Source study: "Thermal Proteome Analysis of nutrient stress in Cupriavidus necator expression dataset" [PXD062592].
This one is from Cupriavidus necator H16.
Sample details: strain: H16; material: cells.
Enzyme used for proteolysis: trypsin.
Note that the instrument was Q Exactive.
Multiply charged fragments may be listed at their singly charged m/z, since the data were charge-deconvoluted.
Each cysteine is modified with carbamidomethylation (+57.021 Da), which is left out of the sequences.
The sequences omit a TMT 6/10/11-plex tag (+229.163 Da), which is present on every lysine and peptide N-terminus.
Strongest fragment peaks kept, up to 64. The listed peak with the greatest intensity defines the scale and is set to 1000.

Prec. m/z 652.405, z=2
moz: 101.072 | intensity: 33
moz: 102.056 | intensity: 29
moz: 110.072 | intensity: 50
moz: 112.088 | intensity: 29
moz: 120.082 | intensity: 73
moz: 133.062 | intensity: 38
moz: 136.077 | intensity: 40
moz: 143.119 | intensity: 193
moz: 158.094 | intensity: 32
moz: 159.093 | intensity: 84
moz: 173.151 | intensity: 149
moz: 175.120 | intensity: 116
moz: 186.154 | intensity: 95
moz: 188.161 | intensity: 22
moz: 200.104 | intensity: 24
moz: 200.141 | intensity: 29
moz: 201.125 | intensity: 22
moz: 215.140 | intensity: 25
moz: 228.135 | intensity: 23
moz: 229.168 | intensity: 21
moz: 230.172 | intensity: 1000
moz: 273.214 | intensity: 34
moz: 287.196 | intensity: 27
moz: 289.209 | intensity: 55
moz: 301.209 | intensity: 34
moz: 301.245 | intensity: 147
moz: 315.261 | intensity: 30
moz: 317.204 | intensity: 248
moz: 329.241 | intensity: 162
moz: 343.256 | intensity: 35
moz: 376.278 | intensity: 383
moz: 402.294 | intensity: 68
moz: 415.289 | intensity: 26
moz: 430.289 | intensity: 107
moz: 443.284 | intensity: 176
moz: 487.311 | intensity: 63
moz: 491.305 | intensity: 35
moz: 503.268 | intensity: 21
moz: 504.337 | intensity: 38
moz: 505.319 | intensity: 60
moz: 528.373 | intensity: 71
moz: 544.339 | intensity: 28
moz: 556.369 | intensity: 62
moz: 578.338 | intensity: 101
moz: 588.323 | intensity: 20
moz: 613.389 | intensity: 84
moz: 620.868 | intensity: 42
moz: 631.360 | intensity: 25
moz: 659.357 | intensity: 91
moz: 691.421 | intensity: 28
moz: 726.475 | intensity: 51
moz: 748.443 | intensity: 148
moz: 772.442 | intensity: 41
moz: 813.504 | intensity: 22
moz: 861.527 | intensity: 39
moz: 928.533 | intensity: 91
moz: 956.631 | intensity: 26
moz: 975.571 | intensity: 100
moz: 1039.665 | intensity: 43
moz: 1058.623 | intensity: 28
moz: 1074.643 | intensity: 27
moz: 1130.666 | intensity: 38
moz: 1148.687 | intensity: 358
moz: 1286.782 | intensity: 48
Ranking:
#1 VNIGISDK (confident)
Mods: only the fixed ones | Calculated monoisotopic mass: 1302.7913 Da | Share of listed intensity explained: 50% | Backbone bonds with an ion: 7 of 7 | Source protein: DNA starvation/stationary phase protection protein (H16_A3108, Q0K738) | Observed mass: 1302.795 Da | Termini: one end was not made by the enzyme | Order not fixed by the main ion series: none
Matched peaks:
230.17 cleaved tag
301.25 a1
329.24 b1
376.28 y1
415.29 a2
443.28 b2
491.31 y2
528.37 a3
556.37 b3
578.34 y3
613.39 b4
691.42 y4
726.48 b5
748.44 y5
813.50 b6
861.53 y6
928.53 b7
975.57 y7